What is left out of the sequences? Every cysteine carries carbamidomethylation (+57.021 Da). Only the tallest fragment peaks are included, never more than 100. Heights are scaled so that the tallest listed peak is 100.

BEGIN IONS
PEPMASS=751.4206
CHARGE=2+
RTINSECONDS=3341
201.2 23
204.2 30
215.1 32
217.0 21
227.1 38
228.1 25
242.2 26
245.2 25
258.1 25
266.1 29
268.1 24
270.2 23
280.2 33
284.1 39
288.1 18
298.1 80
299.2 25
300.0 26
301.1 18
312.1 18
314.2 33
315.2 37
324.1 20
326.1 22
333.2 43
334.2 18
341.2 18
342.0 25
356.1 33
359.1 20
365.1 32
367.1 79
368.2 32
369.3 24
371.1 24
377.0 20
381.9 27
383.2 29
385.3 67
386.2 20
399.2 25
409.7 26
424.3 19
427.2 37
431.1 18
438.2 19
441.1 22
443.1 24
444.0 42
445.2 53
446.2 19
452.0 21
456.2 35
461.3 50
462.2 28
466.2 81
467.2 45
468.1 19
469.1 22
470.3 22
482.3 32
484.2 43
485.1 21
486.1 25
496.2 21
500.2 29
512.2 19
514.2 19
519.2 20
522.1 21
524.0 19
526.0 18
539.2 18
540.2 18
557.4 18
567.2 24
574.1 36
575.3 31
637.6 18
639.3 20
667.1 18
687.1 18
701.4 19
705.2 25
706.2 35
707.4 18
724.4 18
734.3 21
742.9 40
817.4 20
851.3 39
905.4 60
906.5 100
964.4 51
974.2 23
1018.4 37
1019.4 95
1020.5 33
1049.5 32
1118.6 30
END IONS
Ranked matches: {"TPVSVISLMIQEGK": 0.99}
Formula: C66H116N16O21S; Intensity explained: 23%; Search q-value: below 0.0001; Taxon: Bacillus subtilis; Residues the ladder does not order: T1-V3, S7-L8, G13-K14
Peak assignments:
- y2, 204.2
- a3, 270.2
- b3-H2O, 280.2
- b3, 298.1
- y3, 333.2
- b4-H2O, 367.1
- b4, 385.3
- b4 13C, 386.2
- y4, 461.3
- b5-H2O, 466.2
- b5, 484.2
- y5, 574.1
- y6, 705.2
- y8, 905.4
- y9, 1018.4

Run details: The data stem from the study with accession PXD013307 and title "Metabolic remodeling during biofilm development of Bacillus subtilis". In terms of species, the sample is from Bacillus subtilis subsp. subtilis NCIB 3610 = ATCC 6051 = DSM 10. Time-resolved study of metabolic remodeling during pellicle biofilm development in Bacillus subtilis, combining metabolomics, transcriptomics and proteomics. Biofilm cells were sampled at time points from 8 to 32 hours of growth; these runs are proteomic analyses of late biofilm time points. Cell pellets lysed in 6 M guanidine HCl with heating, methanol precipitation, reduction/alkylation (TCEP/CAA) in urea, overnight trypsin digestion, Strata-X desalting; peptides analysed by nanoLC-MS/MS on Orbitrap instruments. Cleavage enzyme: trypsin. Fragmented by HCD. The fragment scans are low resolution (about ±0.5 m/z).